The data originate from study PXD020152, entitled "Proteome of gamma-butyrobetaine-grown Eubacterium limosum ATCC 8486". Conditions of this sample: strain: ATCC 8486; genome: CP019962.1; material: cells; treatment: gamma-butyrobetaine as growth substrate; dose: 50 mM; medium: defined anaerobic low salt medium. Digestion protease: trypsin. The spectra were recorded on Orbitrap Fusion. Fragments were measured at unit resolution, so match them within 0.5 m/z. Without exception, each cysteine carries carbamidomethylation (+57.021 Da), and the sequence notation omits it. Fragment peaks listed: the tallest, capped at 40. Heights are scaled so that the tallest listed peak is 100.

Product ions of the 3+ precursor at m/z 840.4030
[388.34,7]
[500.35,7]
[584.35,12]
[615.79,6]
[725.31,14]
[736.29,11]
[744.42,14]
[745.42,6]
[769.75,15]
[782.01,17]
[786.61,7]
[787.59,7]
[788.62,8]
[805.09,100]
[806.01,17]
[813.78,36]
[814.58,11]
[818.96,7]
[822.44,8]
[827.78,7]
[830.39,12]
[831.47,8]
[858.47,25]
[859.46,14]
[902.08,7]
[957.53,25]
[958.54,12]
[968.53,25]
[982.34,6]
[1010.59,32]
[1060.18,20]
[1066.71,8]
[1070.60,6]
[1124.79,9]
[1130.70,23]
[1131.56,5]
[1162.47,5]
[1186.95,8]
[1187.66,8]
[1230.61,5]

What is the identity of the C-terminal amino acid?
Lysine [K].

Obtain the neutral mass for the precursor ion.
2518.187 Da, calculated as (m/z − 1.00728) × 3.

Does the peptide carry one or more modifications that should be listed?
No, none to report.

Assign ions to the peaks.
* 388.34 = y4
* 584.35 = y6 +PV
* 744.42 = y7 +C
* 858.47 = y8 +N
* 957.53 = y9 +V
* 1070.60 = y10 +I
* 1230.61 = y11 +C
* 615.79 = y11^2
* 788.62 = y14^2 +CGQ
* 902.08 = y16^2 +IN
* 1010.59 = y18^2 +GC
* 1060.18 = y19^2 +V
* 1124.79 = y20^2 +E
* 500.35 = b5
* 830.39 = b8 +GCI
* 725.31 = b13^2
* 782.01 = b14^2 +I
* 968.53 = b17^2 +VNC
* 1066.71 = b19^2 +PV
* 1130.70 = b21^2 +GA
* 1186.95 = b22^2 +L
* 822.44 = b15-H2O^2
* 745.42 = y7+i
* 859.46 = y8+i
* 958.54 = y9+i

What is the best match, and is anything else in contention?
1) SIAEVGCINCGQCIVNCPVGALK (99%)

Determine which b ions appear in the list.
b5, b8, b13, b14, b17, b19, b21 and b22.

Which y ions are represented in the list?
y4, y6, y7, y8, y9, y10, y11, y14, y16, y18, y19 and y20.

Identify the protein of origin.
Ferredoxin (B2M23_11935, A0AAC9QUW4), residues 187 to 209; the same sequence is also encoded elsewhere (other genes: 2).

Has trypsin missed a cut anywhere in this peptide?
No site was missed.